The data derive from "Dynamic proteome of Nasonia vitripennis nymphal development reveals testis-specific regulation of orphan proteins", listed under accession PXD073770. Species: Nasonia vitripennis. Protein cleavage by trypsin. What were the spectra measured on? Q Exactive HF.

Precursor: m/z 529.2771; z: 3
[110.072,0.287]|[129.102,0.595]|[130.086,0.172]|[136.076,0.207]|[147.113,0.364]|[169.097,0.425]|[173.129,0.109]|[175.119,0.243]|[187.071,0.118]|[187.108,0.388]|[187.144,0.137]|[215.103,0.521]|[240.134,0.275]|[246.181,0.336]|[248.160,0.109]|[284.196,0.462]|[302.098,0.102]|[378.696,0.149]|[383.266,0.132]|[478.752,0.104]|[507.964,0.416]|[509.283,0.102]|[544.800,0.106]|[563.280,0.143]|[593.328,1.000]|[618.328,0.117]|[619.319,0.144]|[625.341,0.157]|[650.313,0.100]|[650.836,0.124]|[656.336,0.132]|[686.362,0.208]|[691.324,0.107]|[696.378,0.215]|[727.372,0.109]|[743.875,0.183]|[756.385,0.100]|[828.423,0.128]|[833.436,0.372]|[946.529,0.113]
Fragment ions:
147.113: y1
625.341: y6
696.378: y7
833.436: y8
946.529: y9
509.283: y10²⁺
544.800: y11²⁺
593.328: y12²⁺
650.836: y13²⁺
686.362: y14²⁺
743.875: y15²⁺
215.103: b2
129.102: y1-H2O
130.086: y1-NH3
187.108: a2
169.097: PA internal
187.071: DA internal
240.134: PAA internal
302.098: DAD internal
110.072: Imm-H
Peptide: VDADPAAIHAHGNGLK 0.90
Mods: none; Error: +5.4 ppm; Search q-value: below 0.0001